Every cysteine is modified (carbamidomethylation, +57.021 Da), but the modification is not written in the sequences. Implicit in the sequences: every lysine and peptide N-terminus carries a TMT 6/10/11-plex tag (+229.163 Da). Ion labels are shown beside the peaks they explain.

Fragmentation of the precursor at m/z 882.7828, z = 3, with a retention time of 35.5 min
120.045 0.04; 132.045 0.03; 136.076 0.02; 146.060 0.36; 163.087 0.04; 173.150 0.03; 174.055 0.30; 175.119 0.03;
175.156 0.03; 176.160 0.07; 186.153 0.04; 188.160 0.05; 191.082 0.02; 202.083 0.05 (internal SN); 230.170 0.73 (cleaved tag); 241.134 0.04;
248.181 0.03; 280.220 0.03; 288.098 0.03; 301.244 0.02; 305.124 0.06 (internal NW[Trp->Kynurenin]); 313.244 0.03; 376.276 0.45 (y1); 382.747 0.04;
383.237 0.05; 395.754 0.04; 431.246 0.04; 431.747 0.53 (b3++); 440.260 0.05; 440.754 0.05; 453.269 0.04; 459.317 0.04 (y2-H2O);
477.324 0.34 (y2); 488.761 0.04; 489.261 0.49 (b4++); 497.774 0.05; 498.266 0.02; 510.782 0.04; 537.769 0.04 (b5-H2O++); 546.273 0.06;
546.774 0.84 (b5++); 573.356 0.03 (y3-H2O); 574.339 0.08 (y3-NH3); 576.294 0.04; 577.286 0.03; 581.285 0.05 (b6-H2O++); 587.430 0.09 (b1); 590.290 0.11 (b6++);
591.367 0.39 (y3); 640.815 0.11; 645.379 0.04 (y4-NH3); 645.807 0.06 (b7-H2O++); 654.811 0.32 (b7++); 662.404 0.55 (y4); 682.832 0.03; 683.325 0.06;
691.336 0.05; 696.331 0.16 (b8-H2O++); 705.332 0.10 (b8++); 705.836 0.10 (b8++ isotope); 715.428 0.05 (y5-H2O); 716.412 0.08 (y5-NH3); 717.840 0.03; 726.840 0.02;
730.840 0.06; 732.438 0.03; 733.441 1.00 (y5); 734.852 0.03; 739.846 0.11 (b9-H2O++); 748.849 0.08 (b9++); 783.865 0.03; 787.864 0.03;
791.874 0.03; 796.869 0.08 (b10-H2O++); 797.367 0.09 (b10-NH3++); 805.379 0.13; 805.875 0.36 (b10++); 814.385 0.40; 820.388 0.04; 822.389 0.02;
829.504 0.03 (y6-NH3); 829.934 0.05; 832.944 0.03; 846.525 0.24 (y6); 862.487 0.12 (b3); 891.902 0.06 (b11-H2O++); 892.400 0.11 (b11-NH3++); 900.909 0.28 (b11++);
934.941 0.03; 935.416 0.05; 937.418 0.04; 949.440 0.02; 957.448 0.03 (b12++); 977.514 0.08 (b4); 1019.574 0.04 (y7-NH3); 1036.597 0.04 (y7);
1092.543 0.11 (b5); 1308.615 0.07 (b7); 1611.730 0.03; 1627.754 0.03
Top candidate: KCDDDSETSNW[Trp->Kynurenin]IAANTK
Conf.: 0.90
Molecular formula: C102[13C]12H183N26[15N]3O40S
Precursor mass error: +2.0 ppm
Share of listed intensity explained: 73%
Bond coverage: 15 of 16
Precursor neutral mass: 2645.327 Da
Residues the ladder does not order: C2-D3

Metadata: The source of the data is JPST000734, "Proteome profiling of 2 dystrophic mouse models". The material is from Mus musculus. The sample: strain: C57BL/6 background; material: tibialis anterior muscle; health: mixed: healthy and Duchenne muscular dystrophy models; multiplexed genotypes: wild type, mdx, mdx52 (3 mice each); fraction: IEF fraction 32. The proteins underwent trypsin digestion. The instrument in this experiment was Q Exactive; ions were fragmented by HCD.